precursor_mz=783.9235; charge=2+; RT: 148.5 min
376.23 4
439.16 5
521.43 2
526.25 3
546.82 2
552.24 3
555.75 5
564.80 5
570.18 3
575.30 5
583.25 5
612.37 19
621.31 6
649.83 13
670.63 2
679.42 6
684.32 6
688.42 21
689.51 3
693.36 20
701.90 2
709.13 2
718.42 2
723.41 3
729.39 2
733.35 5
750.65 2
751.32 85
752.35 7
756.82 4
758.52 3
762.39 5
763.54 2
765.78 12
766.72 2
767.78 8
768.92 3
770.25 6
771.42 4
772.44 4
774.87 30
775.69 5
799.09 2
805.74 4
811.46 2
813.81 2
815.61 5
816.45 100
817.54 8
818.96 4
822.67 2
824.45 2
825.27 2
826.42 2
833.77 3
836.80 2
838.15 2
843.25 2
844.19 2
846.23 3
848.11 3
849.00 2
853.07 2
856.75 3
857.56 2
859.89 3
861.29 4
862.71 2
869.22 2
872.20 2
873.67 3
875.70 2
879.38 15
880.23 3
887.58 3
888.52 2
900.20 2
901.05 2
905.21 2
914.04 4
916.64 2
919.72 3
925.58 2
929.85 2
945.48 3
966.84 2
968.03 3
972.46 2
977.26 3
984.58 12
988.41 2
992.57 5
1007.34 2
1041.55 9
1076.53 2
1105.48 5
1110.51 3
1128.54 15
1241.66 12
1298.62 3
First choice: [TMT6plex]-TMLLQPAGSLGSY
How sure: secure, 99%
Could also be: none in contention
PTMs: a TMT 6/10/11-plex tag on the N-terminus; Formula: C67[13C]4H116N15[15N]O21S; Calculated monoisotopic mass: 1565.8326 Da; Mass error: -0.1 ppm; Intensity explained: 54%; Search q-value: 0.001; Organism: Homo sapiens; Residues the ladder does not order: T1-M2, P6-A7, S12-Y13
Labelled peaks: {"y4+": 439.16, "y5+": 526.25, "y6+": 583.25, "y8+": 751.32, "y9+": 879.38, "y11+": 1105.48, "b3+": 575.30, "b4+": 688.42, "b5+": 816.45, "b7+": 984.58, "b8+": 1041.55, "b9+": 1128.54, "b10+": 1241.66, "b11+": 1298.62, "y8-H2O+": 733.35, "p-H2O++": 774.87, "b4+ iso1": 689.51, "y8+ iso1": 752.35, "b5+ iso1": 817.54, "y9+ iso1": 880.23}

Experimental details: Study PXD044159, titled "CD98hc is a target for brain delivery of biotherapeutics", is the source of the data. organism=Homo sapiens. Peptides were produced with trypsin as the protease. Mass spectrometer: Orbitrap Fusion. Fragmentation method: CID. Fragment m/z values are accurate only to about 0.5.